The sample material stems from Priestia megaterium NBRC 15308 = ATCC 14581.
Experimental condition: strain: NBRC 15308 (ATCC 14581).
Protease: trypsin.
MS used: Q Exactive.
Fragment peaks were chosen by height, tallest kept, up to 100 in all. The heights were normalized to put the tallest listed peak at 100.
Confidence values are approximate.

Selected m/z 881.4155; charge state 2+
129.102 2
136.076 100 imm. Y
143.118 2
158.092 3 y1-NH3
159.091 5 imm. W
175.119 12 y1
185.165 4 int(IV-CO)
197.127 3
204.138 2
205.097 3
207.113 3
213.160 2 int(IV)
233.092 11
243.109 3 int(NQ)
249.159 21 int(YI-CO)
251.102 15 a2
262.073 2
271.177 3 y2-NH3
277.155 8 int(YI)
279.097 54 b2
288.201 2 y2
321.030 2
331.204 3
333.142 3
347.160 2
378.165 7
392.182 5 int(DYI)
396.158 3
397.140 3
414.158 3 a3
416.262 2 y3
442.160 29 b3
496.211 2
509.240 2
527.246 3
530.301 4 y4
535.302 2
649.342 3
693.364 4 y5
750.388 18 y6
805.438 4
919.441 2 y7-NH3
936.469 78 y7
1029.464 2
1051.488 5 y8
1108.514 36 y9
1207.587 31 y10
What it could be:
#1 YDYIVGDWGYNQLR (confident, 99%)
Modified residues: none | Explained intensity: 87% | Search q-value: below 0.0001 | Measured neutral mass: 1760.816 Da | Order not shown by the fragments: Y1-D2